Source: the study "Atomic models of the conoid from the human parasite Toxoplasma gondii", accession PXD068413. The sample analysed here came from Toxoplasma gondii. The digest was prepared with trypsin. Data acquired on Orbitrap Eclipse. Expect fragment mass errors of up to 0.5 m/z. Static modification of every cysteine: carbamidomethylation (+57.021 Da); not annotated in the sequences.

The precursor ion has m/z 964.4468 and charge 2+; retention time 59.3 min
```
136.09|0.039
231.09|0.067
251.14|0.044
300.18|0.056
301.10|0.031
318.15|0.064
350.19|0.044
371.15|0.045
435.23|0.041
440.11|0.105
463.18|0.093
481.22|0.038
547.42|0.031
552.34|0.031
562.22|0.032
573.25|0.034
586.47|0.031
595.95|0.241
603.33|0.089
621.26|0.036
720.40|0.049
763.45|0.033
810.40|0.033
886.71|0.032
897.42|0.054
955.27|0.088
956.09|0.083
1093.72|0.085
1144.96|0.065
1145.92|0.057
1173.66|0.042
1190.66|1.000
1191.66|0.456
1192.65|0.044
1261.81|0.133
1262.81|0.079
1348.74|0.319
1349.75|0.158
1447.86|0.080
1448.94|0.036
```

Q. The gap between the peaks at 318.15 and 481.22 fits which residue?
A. The step is 163.07; tyrosine (Y) has residue mass 163.06 and matches it.

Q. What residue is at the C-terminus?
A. R, arginine.

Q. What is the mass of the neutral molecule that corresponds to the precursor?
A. Applying (m/z − 1.00728) × 2 yields 1926.879 Da.

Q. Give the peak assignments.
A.
ion	m/z
imm(Y)	136.09
b2	231.09
b3-H2O	300.18
b3	318.15
b4-H2O	463.18
b4	481.22
y9^2	547.42
a5	552.34
b5-H2O	562.22
y10^2	595.95
b7-H2O	720.40
y6	810.40
y7	897.42
p-H2O^2	955.27
y9	1093.72
y10-NH3	1173.66
y10	1190.66
y10 M+1	1191.66
y11	1261.81
y11 M+1	1262.81
y12	1348.74
y12 M+1	1349.75
y13	1447.86
y13 M+1	1448.94

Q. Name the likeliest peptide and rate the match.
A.
1. TESYVSAPPVSSCTWTR, 99%

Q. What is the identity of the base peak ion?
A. The peak at m/z 1190.66 comes from y10, that is, the last 10 residues (PPVSSCTWTR), charge 1+.

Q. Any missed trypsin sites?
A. No.